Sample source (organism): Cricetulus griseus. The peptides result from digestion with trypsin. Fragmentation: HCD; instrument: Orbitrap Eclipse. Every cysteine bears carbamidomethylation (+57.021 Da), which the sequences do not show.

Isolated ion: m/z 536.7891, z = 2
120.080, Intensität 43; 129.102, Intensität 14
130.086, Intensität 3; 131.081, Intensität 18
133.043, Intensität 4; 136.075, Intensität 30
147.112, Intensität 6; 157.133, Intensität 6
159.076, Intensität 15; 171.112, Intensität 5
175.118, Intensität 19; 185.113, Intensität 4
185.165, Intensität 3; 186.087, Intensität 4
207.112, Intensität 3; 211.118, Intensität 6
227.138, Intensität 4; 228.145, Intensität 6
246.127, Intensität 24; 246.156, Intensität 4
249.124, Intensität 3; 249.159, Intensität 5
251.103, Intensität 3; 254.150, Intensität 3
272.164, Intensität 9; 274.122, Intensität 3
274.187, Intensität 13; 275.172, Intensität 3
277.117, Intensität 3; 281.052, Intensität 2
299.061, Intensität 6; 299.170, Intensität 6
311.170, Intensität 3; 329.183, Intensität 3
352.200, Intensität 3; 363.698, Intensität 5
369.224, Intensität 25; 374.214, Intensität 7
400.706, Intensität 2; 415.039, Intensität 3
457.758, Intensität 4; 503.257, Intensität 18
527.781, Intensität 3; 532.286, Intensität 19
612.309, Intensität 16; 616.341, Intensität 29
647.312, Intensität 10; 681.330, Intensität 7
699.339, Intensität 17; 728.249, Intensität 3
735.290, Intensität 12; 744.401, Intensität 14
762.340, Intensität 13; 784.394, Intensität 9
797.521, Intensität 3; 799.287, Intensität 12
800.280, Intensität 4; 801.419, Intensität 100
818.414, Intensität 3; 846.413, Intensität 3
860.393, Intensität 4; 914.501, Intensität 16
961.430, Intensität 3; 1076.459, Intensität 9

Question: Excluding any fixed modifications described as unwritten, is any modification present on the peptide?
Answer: No, none to report.

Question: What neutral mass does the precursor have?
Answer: First m/z − 1.00728, then × 2: 1071.564 Da.

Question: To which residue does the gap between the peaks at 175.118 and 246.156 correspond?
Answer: The gap is 71.038, which matches alanine (A), residue mass 71.037.

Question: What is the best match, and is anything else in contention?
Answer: SAIGQLEQAR
Probability: 0.99

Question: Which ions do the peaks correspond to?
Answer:
| m/z | ion |
|---|---|
| 801.419 | y7 |
| 616.341 | y5 |
| 175.118 | y1 |
| 503.257 | y4 |
| 131.081 | a2 |
| 914.501 | y8 |
| 159.076 | b2 |
| 744.401 | y6 |
| 272.164 | b3 |
| 784.394 | y7-NH3 |
| 374.214 | y3 |
| 299.170 | internal-IGQ |
| 363.698 | y6-H2O(2+) |
| 171.112 | internal-IG |
| 457.758 | y8(2+) |
| 186.087 | internal-GQ |
| 246.156 | y2 |
| 527.781 | precursor-H2O(2+) |
| 329.183 | b4 |
| 254.150 | b3-H2O |
| 311.170 | b4-H2O |
Probable second peptide in the scan: ARPATDSFDDYPPR [z=3] - b2 228.145, y3 369.224, y4 532.286, b6 612.309, y5 647.312, b7 699.339, y6 762.340, b8 846.413, b9 961.430, b10 1076.459